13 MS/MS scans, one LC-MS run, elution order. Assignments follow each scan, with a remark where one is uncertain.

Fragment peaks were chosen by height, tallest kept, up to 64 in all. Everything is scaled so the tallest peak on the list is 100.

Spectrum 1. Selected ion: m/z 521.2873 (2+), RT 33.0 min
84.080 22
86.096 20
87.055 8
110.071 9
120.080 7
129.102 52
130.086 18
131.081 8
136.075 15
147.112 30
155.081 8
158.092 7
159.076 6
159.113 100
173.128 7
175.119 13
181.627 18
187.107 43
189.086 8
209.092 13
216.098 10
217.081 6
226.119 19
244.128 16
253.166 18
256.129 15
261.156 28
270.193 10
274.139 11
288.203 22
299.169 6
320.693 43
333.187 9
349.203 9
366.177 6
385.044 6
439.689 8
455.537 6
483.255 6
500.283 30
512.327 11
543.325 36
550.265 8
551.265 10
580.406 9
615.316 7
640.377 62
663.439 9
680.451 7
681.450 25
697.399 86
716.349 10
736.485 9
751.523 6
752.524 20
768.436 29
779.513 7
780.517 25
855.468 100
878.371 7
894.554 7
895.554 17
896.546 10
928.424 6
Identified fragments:
159.11 → a2
855.47 → y9
697.40 → y7
640.38 → y6
187.11 → b2
320.69 → y6++
543.33 → y5
768.44 → y8
86.10 → Imm-L/I
226.12 → int AGP
256.13 → b3-H2O
175.12 → y1
274.14 → b3
216.10 → int SAG
349.20 → y7++
333.19 → y3
155.08 → int GP
131.08 → int SA-CO
158.09 → y1-NH3
159.08 → int SA
Proposed peptide: SVSAGPPLTGR 99%

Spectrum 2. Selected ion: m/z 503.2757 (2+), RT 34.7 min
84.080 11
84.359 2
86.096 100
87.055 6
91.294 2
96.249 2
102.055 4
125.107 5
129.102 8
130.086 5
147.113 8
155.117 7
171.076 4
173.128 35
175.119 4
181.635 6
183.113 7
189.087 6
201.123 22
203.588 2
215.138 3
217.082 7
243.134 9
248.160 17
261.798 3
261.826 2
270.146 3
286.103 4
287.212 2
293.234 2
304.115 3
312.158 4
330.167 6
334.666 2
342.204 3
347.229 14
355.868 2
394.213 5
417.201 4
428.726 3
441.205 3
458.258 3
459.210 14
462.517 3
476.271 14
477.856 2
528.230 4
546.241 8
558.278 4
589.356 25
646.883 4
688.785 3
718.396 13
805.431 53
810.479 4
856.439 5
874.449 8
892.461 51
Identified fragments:
86.10 → Imm-L/I
805.43 → y7
892.46 → y8
173.13 → a2
589.36 → y5
201.12 → b2
248.16 → y2
347.23 → y3
476.27 → y4
459.21 → int SEIE
718.40 → y6
84.08 → Imm-K-NH3
243.13 → int EI
874.45 → y8-H2O
147.11 → y1
129.10 → y1-H2O
183.11 → b2-H2O
217.08 → int SE
330.17 → int SEI
189.09 → int SE-CO
394.21 → y7-H2O++
130.09 → y1-NH3
102.06 → Imm-E
417.20 → b4
312.16 → int SEI-H2O
286.10 → int SSE-H2O
215.14 → int EI-CO
270.15 → b3-H2O
342.20 → int IEV
458.26 → y4-H2O
304.12 → int SSE
Proposed peptide: LSSEIEVTK 99%

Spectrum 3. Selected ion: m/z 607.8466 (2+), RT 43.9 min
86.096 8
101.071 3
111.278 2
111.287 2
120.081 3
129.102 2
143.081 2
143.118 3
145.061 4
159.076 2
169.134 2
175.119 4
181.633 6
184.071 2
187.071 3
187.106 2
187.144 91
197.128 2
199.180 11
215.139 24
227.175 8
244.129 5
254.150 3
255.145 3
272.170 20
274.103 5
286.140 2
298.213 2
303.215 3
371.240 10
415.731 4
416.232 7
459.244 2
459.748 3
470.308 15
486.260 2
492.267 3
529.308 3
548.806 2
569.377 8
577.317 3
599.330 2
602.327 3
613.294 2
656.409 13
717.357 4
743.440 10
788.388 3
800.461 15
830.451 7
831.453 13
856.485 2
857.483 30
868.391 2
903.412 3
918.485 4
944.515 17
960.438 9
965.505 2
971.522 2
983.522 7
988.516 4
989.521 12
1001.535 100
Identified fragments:
199.18 → a2
86.10 → Imm-L/I
227.18 → b2
830.45 → y7
175.12 → y1
988.52 → y9
415.73 → y7++
120.08 → Imm-F
529.31 → y4
303.22 → y2
599.33 → prec-NH3++
298.21 → b3
459.24 → y8++
486.26 → y9-NH3++
Proposed peptide: LIASPGFPEKR 90%
Apparently also in the isolation window: TLGSGGSSVVVPR, 2+, precursor 608.34. Ions: b2 215.14, y2 272.17, y3 371.24, y4 470.31, y5 569.38, y6 656.41, y7 743.44, y8 800.46, y9 857.48, y10 944.52, y11 1001.54

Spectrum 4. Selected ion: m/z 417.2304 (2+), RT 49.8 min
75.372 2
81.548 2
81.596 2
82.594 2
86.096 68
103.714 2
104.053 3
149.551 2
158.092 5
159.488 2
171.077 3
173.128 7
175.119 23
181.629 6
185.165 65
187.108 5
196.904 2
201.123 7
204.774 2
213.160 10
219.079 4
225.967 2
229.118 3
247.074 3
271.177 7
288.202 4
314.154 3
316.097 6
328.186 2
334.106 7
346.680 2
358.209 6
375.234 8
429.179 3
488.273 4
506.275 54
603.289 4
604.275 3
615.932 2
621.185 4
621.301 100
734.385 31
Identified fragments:
621.30 → y5
86.10 → Imm-L/I
185.17 → a2
506.28 → y4
734.39 → y6
175.12 → y1
213.16 → b2
375.23 → y3
201.12 → int SI
271.18 → y2-NH3
334.11 → int DMS
173.13 → int SI-CO
358.21 → y3-NH3
316.10 → int DMS-H2O
158.09 → y1-NH3
219.08 → int MS
288.20 → y2
603.29 → y5-H2O
247.07 → int DM
604.28 → y5-NH3
229.12 → int LD
104.05 → Imm-M
328.19 → b3
Proposed peptide: VLDMSIR 99%

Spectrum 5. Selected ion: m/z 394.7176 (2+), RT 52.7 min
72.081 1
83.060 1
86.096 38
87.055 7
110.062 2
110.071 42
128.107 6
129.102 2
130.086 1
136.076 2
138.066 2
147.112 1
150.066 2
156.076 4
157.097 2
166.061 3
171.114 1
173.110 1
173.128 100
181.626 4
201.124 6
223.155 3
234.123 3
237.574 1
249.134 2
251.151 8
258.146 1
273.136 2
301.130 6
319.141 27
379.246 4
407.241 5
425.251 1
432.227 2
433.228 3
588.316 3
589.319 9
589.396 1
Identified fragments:
173.13 → a2
110.07 → Imm-H
86.10 → Imm-L/I
319.14 → y2
251.15 → int IH
201.12 → b2
301.13 → y2-H2O
407.24 → int GVIH
223.16 → int IH-CO
588.32 → y5
432.23 → y3
129.10 → int GV-CO
157.10 → int GV
136.08 → Imm-Y
72.08 → Imm-V
171.11 → int LG
258.15 → b3
Proposed peptide: SLGVIHY 75%; else none of these 25%

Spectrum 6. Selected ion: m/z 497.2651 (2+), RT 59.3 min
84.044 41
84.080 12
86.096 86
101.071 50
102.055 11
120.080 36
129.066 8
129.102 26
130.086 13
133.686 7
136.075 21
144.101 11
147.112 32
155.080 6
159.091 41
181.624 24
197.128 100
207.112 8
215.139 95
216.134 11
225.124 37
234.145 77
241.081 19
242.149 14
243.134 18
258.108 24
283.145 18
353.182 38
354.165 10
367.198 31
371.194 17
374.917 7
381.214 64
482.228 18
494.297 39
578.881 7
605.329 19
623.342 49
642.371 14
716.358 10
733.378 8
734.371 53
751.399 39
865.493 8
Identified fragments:
215.14 → a2
86.10 → Imm-L/I
234.15 → y2
381.21 → y3
734.37 → y6-NH3
101.07 → Imm-Q
623.34 → y5
84.04 → Imm-E-H2O
751.40 → y6
494.30 → y4
353.18 → b3-H2O
225.12 → b2-H2O
120.08 → Imm-F
147.11 → y1
367.20 → y6-H2O++
129.10 → y1-H2O
258.11 → int QE
605.33 → y5-H2O
482.23 → b4-H2O
243.13 → b2
371.19 → b3
242.15 → int LQ
130.09 → y1-NH3
84.08 → Imm-K-NH3
102.06 → a1
216.13 → y2-H2O
354.17 → b3-NH3
Proposed peptide: ELQELFSK 99%

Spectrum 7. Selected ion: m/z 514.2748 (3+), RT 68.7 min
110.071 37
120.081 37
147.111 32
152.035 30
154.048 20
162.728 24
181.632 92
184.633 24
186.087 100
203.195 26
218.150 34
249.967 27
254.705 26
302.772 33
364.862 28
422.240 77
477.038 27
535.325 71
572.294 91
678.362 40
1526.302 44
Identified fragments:
186.09 → b2
572.29 → y10++
422.24 → y4
535.33 → y5
120.08 → Imm-F
110.07 → Imm-H
218.15 → y2
147.11 → y1
Proposed peptide: GQIVHNDELLGFAK 90%

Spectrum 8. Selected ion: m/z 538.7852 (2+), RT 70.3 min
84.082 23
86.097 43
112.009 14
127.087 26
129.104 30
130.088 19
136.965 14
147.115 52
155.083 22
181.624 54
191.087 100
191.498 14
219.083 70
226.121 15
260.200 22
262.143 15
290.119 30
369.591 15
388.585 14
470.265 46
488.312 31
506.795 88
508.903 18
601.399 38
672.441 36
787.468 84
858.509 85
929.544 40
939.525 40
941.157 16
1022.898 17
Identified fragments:
191.09 → a2
506.80 → prec-CH4SO++
858.51 → y8
787.47 → y7
219.08 → b2
147.12 → y1
86.10 → Imm-L/I
929.54 → y9
601.40 → y5
672.44 → y6
488.31 → y4
290.12 → b3
129.10 → y1-H2O
84.08 → Imm-K-NH3
155.08 → b2-CH4SO
260.20 → y2
130.09 → y1-NH3
226.12 → b3-CH4SO
Proposed peptide: M[+15.9949]AADAIDLLK 99%

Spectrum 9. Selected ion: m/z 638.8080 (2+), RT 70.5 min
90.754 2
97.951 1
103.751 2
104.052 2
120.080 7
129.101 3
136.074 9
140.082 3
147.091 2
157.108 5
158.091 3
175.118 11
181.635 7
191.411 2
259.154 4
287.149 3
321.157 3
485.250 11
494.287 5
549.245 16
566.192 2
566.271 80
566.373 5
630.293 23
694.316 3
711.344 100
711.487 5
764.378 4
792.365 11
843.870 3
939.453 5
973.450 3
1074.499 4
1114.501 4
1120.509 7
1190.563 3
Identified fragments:
711.34 → y5
566.27 → b4
630.29 → prec-NH3++
549.25 → b4-NH3
175.12 → y1
485.25 → y3
792.37 → b6
136.07 → Imm-Y
120.08 → Imm-F
1120.51 → y8
157.11 → y1-H2O
158.09 → y1-NH3
694.32 → y5-NH3
321.16 → y2-NH3
287.15 → b2-NH3
Proposed peptide: RFFDPEFYR 99%

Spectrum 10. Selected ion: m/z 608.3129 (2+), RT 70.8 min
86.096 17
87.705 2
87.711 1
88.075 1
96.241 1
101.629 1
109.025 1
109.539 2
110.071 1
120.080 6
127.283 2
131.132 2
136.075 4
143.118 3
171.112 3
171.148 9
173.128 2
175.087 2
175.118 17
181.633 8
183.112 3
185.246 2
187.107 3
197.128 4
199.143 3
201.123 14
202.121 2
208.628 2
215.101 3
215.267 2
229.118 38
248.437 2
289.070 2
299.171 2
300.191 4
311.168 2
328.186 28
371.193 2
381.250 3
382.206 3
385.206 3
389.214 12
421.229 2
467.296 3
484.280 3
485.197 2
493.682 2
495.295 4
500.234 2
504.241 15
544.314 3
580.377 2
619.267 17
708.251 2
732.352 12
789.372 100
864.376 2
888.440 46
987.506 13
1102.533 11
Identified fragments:
789.37 → y7
888.44 → y8
229.12 → b2
328.19 → b3
619.27 → y5
175.12 → y1
86.10 → Imm-L/I
504.24 → y4
201.12 → a2
987.51 → y9
389.21 → y3
732.35 → y6
1102.53 → y10
171.15 → int VV-CO
300.19 → a3
215.10 → int DV
199.14 → int VV
385.21 → int VGID
143.12 → int GI-CO
484.28 → b5
171.11 → int GI
187.11 → int DV-CO
371.19 → int DVVG
Proposed peptide: IDVVGIDDVDR 99%

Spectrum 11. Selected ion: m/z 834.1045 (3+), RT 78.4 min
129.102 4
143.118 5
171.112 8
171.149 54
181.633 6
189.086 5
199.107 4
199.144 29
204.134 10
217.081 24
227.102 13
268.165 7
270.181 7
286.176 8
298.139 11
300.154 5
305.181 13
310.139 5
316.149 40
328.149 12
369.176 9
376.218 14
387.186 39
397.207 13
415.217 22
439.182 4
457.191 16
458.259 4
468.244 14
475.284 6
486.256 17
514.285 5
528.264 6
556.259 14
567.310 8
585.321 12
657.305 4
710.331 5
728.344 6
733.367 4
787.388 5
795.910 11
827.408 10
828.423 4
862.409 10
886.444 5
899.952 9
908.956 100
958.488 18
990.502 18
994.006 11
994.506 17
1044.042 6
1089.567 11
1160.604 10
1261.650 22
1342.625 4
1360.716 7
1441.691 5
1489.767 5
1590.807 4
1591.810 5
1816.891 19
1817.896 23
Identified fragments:
908.96 → y17++
171.15 → a2
316.15 → int VSE
387.19 → int KEE
199.14 → b2
217.08 → int SE
1817.90 → y17 isotope
1261.65 → y12
415.22 → b4
1816.89 → y17
958.49 → y18++
990.50 → y9
486.26 → int VKEE
994.51 → y19++ isotope
457.19 → int PETE
556.26 → int PETEV
376.22 → y4
305.18 → y3
397.21 → b4-H2O
227.10 → int PE
585.32 → b6
328.15 → int PET
298.14 → int VSE-H2O
994.01 → y19++
1089.57 → y10
795.91 → y15++
1160.60 → y11
204.13 → y2
862.41 → y8
899.95 → y17-H2O++
369.18 → int KEE-H2O
286.18 → b3
171.11 → int VA
567.31 → b6-H2O
268.17 → b3-H2O
1360.72 → y13
270.18 → int VAV
475.28 → y5
300.15 → int EVA
1489.77 → y14
189.09 → int SE-CO
787.39 → y15-NH3++
514.29 → b5
1591.81 → y15 isotope
310.14 → int PET-H2O
143.12 → int VA-CO
733.37 → y7
199.11 → int PE-CO
657.31 → int PETEVT
1590.81 → y15
458.26 → y5-NH3
129.10 → y1-H2O
828.42 → prec-NH3+++
Proposed peptide: VVSEVAVPETEVTAVKEEEVATGK 99%

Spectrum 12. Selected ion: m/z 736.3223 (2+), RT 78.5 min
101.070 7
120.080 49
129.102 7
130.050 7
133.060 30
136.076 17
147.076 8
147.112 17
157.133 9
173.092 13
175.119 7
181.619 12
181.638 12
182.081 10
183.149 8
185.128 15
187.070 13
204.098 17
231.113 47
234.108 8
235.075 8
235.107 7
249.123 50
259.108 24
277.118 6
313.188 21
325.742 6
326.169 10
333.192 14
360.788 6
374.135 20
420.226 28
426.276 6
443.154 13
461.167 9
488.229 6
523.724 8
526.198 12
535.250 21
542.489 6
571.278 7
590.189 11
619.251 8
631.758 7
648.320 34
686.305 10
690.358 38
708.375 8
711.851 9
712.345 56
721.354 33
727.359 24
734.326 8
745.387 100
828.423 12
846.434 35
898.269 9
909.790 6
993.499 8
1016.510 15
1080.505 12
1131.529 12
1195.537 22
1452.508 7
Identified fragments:
745.39 → y6
249.12 → a2
120.08 → Imm-F
846.43 → y7
420.23 → y3
259.11 → b2-H2O
1195.54 → y10
535.25 → y4
374.14 → b3-H2O
147.11 → y1
1016.51 → y9-CH4SO
333.19 → y2
1131.53 → y10-CH4SO
828.42 → y7-H2O
1080.51 → y9
326.17 → int PLD
461.17 → b4-H2O
129.10 → y1-H2O
488.23 → y8-H2O++
277.12 → b2
Proposed peptide: EFDSM[+15.9949]TPLDSWK 99%

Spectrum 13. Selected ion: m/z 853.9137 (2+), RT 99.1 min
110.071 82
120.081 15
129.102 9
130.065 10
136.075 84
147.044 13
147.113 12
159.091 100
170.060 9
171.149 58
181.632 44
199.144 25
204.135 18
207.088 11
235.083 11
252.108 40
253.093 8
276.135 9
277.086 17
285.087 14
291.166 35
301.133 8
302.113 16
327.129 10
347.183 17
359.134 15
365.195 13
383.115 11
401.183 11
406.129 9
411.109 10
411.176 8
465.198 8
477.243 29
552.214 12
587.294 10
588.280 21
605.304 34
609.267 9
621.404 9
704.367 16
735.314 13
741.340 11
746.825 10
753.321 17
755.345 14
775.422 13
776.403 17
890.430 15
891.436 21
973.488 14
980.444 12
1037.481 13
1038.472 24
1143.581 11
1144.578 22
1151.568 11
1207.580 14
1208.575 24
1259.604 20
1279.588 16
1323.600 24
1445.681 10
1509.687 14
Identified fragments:
159.09 → Imm-W
171.15 → a2
291.17 → y3
605.30 → y5
477.24 → y4
199.14 → b2
588.28 → y5-NH3
204.14 → y2
704.37 → y6
890.43 → y8
359.13 → int WDG
1207.58 → y11
775.42 → y7
1037.48 → y9
147.11 → y1
401.18 → int VWD
1143.58 → y11-CH4SO
587.29 → y5-H2O
129.10 → y1-H2O
Proposed peptide: VVWDGLM[+15.9949]DAVQWSGK 99%

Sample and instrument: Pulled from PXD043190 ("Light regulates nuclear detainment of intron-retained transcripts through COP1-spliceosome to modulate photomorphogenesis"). The sample was obtained from Arabidopsis thaliana. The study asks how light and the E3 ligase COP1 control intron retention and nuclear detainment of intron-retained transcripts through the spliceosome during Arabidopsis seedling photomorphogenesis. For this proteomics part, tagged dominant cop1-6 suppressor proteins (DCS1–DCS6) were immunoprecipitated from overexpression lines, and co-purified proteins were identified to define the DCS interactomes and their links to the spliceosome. Immunoprecipitation of tagged DCS proteins, on-bead Lys-C/trypsin digestion, StageTip cleanup; Easy-nLC 1200 with a 35 cm C18 column, 75 min gradient; Orbitrap Eclipse DDA with HCD fragmentation and ion-trap MS2. Recorded for this sample: genotype: DCS2 overexpression (YFP tag); treatment: immunoprecipitation bait DCS2 (YFP tag). The protein sample was treated with trypsin for digestion. Precursors were fragmented using HCD.